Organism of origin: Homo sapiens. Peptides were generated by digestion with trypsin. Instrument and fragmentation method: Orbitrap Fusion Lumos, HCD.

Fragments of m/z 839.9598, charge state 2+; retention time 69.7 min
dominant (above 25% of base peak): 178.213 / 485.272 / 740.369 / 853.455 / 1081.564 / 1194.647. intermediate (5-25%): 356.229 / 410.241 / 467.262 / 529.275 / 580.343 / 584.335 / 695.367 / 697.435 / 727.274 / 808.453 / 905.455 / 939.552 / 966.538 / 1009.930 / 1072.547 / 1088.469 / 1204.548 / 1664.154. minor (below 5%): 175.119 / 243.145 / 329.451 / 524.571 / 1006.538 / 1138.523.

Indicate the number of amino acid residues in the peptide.
It has 13 residues.

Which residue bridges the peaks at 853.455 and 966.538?
The residue mass of leucine or isoleucine (L/I) is 113.084, which matches the gap of 113.083.

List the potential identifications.
ELK[GG]IDIIPNPQER (prob. 99%)

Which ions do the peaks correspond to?
175.119 y1; 356.229 int(LK[GG]); 467.262 b3-H2O; 485.272 b3; 529.275 y4; 580.343 b4-H2O; 695.367 b5-H2O; 740.369 y6; 808.453 b6-H2O; 853.455 y7; 939.552 b7; 966.538 y8; 1081.564 y9; 1194.647 y10

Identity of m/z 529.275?
The peak at m/z 529.275 is y4: the last 4 residues (PQER), charge 1+.

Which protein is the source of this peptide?
Heat shock protein HSP 90-beta (HSP90AB1, P08238), residues 70 to 82 (other genes whose proteins hold it: 1).